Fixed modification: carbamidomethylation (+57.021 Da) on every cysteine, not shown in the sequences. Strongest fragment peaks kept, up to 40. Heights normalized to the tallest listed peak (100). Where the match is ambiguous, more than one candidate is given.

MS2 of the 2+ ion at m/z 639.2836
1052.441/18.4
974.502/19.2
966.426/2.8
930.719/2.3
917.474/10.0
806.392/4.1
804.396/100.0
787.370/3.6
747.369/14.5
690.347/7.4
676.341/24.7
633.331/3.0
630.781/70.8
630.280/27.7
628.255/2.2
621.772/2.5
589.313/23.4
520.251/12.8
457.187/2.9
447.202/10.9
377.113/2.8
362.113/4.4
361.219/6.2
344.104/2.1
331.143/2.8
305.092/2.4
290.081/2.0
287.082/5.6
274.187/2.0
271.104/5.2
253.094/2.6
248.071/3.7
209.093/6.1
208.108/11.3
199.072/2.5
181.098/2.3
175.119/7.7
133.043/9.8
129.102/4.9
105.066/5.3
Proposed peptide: QPSCESPMSVR (99%)
PTMs: only the fixed ones
Theoretical neutral mass: 1276.5540 Da
From protein: AT05261p (CG31652, Q58CJ1)
Protein positions: 1979-1989
Neutral mass: 1276.553 Da
Residues the ladder does not order: Q1-P2, S3-E5, P7-M8
What each peak is:
133.043	imm C(cam)
175.119	y1
208.108	b2-H2O
209.093	b2-NH3
248.071	int. SC
274.187	y2
290.081	int. CE
361.219	y3
377.113	int. SCE
589.313	y5
630.280	parent-H2O++
676.341	y6
787.370	y7-H2O
1052.441	y9
Likely interfering peptide: GSCGIGGGIGGGSSR, 2+, precursor 639.80. Ions: b3 305.092, b4 362.113, y7 633.331, y8 690.347, y9 747.369, y10 804.396, y11 917.474, y12 974.502

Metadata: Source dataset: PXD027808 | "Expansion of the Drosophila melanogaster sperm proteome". Taxon: Drosophila melanogaster. Experimental condition: strain: w1118; material: sperm from seminal vesicles; time: 7 days old; medium: cornmeal medium. Enzymatic digestion was performed using trypsin. Recorded on Q Exactive.